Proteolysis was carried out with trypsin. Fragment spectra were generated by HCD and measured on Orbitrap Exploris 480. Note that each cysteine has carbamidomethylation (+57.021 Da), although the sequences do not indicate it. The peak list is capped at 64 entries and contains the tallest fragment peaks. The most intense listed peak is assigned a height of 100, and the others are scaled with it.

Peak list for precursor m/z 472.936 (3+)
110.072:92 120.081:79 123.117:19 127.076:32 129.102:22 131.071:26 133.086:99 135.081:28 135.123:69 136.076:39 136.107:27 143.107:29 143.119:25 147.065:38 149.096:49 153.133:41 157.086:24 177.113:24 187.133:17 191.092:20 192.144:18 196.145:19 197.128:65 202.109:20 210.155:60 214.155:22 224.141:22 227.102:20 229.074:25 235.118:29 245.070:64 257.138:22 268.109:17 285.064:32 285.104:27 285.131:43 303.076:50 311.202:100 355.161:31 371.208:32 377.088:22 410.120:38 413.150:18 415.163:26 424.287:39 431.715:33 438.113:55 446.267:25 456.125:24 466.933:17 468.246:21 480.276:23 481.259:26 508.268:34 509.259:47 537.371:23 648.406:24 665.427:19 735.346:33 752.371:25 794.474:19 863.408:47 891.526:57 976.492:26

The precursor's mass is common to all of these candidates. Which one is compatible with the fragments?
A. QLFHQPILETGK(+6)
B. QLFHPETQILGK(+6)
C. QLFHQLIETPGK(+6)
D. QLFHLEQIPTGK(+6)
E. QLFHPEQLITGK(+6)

Option: E; peptide: QLFHPEQLITGK(+6).

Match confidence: 99%
Annotated peaks:
- H immonium, 110.072
- F immonium, 120.081
- y1-H2O, 135.123
- y1-NH3, 136.107
- y1, 153.133
- y2-H2O, 192.144
- y2, 210.155
- a2, 214.155
- b2-H2O, 224.141
- int(PE), 227.102
- int(HP), 235.118
- y3, 311.202
- int(PEQ), 355.161
- b3-H2O, 371.208
- y4, 424.287
- b7-H2O^2, 431.715
- y8^2, 446.267
- precursor-H2O^3, 466.933
- int(PEQL), 468.246
- b4-H2O, 508.268
- y5, 537.371
- y6-NH3, 648.406
- y6, 665.427
- b6-NH3, 735.346
- b6, 752.371
- y7, 794.474
- b7-NH3, 863.408
- y8, 891.526
- b8-NH3, 976.492